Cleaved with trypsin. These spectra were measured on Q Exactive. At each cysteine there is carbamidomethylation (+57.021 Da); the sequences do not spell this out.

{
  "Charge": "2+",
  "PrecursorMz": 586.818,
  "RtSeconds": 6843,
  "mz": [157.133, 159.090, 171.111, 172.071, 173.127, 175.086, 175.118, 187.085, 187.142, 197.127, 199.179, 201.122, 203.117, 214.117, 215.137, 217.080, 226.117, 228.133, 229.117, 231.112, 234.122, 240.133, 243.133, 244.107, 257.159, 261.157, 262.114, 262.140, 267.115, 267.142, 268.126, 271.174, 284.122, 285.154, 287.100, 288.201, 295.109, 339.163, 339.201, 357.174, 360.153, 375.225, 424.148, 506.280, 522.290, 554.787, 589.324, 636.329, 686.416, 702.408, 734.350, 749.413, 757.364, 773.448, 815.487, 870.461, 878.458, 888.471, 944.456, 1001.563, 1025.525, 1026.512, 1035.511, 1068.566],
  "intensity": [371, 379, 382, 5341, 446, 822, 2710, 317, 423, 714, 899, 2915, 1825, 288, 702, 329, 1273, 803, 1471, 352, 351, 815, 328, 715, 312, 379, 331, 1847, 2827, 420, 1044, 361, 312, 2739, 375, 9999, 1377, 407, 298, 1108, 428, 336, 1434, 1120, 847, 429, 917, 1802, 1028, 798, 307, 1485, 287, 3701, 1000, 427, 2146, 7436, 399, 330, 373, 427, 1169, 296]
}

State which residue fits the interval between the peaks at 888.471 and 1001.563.
For a gap of 113.092, the match is leucine or isoleucine (L/I), with residue mass 113.084.

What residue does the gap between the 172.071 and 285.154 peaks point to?
The step is 113.083; leucine or isoleucine (L/I) has residue mass 113.084 and matches it.

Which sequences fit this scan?
NGIDSVLADIR
Assignment confidence: 99%

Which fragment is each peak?
288.20 is y2 | 888.47 is y8 | 172.07 is b2 | 773.45 is y7 | 201.12 is internal ID-28 | 285.15 is b3 | 175.12 is y1 | 229.12 is internal ID | 268.13 is b3-17 | 686.42 is y6 | 870.46 is y8-18 | 267.14 is b3-18 | 171.11 is internal GI | 271.17 is y2-17 | 1001.56 is y9 | 257.16 is a3

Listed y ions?
y1, y2, y6, y7, y8 and y9.

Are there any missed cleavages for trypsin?
There are none.